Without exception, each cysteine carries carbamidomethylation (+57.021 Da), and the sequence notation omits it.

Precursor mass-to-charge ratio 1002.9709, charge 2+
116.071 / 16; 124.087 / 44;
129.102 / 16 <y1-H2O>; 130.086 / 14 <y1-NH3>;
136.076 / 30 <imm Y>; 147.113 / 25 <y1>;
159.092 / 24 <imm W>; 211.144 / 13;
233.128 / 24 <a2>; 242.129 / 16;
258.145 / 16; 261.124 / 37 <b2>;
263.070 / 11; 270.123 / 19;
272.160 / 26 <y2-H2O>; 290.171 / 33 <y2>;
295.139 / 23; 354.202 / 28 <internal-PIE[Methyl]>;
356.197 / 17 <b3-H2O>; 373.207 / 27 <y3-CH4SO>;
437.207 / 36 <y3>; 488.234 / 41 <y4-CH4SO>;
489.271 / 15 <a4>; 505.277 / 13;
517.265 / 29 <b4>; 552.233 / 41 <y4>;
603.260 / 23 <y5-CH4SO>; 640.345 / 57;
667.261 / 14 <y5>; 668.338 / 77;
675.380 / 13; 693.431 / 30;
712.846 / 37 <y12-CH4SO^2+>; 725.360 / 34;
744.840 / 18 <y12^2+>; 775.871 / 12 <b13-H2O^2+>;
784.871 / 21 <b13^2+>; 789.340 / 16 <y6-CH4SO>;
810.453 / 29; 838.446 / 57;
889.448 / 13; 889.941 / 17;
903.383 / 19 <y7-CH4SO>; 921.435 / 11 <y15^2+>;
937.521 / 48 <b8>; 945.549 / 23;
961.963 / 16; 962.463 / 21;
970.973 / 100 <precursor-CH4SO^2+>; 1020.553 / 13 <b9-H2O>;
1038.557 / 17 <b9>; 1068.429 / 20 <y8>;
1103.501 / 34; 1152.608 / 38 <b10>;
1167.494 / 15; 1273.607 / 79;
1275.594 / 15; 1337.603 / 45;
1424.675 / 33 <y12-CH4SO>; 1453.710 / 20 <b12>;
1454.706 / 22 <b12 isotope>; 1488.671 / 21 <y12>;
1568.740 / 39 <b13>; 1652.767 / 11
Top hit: YPIE[Methyl]HGIITNWDDM[Oxidation]E[Methyl]K 90%
Elemental formula: C90H133N21O29S
Error: -1.3 ppm
Cleavages seen: 11 of 15
Precursor neutral mass: 2003.927 Da
Order taken from the database: I3-E4, H5-I8

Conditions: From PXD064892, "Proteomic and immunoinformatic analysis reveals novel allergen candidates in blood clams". Protease used: trypsin. The instrument was Orbitrap Exploris 240.